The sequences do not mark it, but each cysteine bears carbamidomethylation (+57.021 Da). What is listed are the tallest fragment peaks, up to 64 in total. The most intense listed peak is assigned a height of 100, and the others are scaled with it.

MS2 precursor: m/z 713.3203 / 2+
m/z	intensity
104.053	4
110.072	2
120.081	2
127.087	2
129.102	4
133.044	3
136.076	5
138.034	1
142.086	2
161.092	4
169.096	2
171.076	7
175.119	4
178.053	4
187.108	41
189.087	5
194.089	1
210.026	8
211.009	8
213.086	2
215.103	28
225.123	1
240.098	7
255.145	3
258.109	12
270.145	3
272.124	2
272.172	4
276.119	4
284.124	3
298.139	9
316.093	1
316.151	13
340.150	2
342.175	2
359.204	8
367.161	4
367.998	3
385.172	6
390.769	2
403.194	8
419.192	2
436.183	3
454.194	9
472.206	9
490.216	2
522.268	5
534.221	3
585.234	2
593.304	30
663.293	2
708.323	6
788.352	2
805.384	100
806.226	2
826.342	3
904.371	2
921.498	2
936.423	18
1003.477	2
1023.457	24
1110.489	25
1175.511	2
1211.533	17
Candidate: DVTSSMPDAYSPR, firm, 99%
Mods: none | Molecular formula: C59H92N16O23S | Monoisotopic mass: 1424.6242 Da | Intensity explained: 81% | Bond coverage: 10 of 12
Annotated peaks: 104.053 -> immonium M, 136.076 -> immonium Y, 161.092 -> internal TS-CO, 171.076 -> internal TS-H2O, 175.119 -> y1, 187.108 -> a2, 189.087 -> internal TS, 213.086 -> internal PD, 215.103 -> b2, 255.145 -> y2-NH3, 258.109 -> internal TSS-H2O, 272.172 -> y2, 276.119 -> internal TSS, 284.124 -> internal PDA, 298.139 -> b3-H2O, 316.151 -> b3, 342.175 -> y3-NH3, 359.204 -> y3, 385.172 -> b4-H2O, 403.194 -> y7^2+, 419.192 -> internal AYSP, 472.206 -> b5-H2O, 490.216 -> b5, 522.268 -> y4, 534.221 -> internal PDAYS, 593.304 -> y5, 788.352 -> y7-NH3, 805.384 -> y7, 904.371 -> b9, 936.423 -> y8, 1023.457 -> y9, 1110.489 -> y10, 1211.533 -> y11

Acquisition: The protein sample was treated with trypsin for digestion. Instrument: Q Exactive, HCD.